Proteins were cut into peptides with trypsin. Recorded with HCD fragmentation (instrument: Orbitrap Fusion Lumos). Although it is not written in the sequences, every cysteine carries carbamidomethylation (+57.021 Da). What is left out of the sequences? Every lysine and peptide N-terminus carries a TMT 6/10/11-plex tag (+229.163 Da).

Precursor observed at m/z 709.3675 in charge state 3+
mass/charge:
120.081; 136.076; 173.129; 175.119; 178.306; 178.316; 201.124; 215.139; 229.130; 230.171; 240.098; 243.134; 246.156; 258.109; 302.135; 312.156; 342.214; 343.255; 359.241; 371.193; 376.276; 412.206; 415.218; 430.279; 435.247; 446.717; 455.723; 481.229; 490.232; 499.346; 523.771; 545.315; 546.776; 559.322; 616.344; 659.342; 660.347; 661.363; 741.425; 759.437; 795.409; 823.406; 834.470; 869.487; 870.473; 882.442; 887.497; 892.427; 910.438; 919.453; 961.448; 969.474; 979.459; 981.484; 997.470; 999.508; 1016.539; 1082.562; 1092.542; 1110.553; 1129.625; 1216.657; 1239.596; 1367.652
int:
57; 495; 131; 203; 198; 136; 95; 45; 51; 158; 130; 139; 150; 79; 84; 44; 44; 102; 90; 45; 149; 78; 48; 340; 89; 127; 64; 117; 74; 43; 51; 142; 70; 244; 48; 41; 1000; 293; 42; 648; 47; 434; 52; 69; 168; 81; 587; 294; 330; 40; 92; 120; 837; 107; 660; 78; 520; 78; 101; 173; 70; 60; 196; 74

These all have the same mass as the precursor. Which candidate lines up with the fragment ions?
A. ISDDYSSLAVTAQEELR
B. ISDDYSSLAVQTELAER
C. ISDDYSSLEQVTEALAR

Answer: C

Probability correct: 99%
Annotated peaks:
175.119 → y1
246.156 → y2
359.241 → y3
559.322 → y5
759.437 → y7
887.497 → y8
1016.539 → y9
1129.625 → y10
1216.657 → y11
892.427 → y16^2
343.255 → b1
545.315 → b3
660.347 → b4
823.406 → b5
910.438 → b6
997.470 → b7
1110.553 → b8
1239.596 → b9
1367.652 → b10
229.130 → y2-NH3
342.214 → y3-NH3
741.425 → y7-H2O
869.487 → y8-H2O
870.473 → y8-NH3
435.247 → y8-H2O^2
999.508 → y9-NH3
979.459 → b7-H2O
1092.542 → b8-H2O
795.409 → a5
882.442 → a6
969.474 → a7
1082.562 → a8
173.129 → internal-SL-CO
201.124 → internal-SL
215.139 → internal-LE-CO
240.098 → internal-EQ-H2O
243.134 → internal-LE
258.109 → internal-EQ
302.135 → internal-TEA
371.193 → internal-LEQ
415.218 → internal-TEAL
136.076 → immonium Y
230.171 → whole tag